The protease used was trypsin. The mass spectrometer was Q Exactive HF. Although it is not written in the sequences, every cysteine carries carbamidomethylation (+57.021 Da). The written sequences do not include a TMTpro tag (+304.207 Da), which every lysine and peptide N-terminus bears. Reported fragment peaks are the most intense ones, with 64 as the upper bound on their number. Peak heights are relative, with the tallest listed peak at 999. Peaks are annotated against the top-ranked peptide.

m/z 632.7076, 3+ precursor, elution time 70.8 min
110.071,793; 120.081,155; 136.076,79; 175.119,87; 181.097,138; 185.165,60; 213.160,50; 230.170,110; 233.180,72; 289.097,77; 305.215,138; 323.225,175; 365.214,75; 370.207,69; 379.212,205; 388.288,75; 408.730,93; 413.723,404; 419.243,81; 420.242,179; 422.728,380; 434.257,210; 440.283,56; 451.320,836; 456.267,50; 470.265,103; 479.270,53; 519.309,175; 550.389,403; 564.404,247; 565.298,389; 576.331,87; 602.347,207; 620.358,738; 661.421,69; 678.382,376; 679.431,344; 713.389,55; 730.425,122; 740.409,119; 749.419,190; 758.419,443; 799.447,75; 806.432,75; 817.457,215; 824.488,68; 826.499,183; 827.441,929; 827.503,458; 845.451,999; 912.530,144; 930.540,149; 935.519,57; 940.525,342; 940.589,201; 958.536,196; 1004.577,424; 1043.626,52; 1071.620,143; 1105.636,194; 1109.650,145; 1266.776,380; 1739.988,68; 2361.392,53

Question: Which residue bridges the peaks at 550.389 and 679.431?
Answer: A residue mass of 129.043, that of glutamate (E), matches the observed gap of 129.042.

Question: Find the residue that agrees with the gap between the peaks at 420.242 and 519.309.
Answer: The residue matching the gap of 99.067 is valine (V), residue mass 99.068.

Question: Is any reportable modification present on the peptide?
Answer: No, none.

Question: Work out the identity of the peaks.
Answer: 110.071 (Imm-H), 120.081 (Imm-F), 305.215 (tag ion), 370.207 (b4-H2O++), 379.212 (b4++), 413.723 (b5-H2O++), 420.242 (b1), 422.728 (b5++), 451.320 (y1), 470.265 (b6-H2O++), 479.270 (b6++), 519.309 (b2), 550.389 (y2), 602.347 (b3-H2O), 620.358 (b3), 661.421 (y3-H2O), 679.431 (y3), 730.425 (y10-NH3++), 826.499 (y4)

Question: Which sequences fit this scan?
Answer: DVTHSIIFEVK
Est. probability: 0.99
Close rivals: none found

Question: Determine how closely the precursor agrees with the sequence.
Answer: The error is -0.2 ppm, given a calculated m/z of 632.7077.

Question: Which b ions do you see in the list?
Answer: b1, b2, b3, b4, b5 and b6.

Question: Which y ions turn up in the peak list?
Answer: y1, y2, y3 and y4.

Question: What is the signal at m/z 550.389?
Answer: The ion at m/z 550.389 is y2, corresponding to the last 2 residues (VK), charge 1+.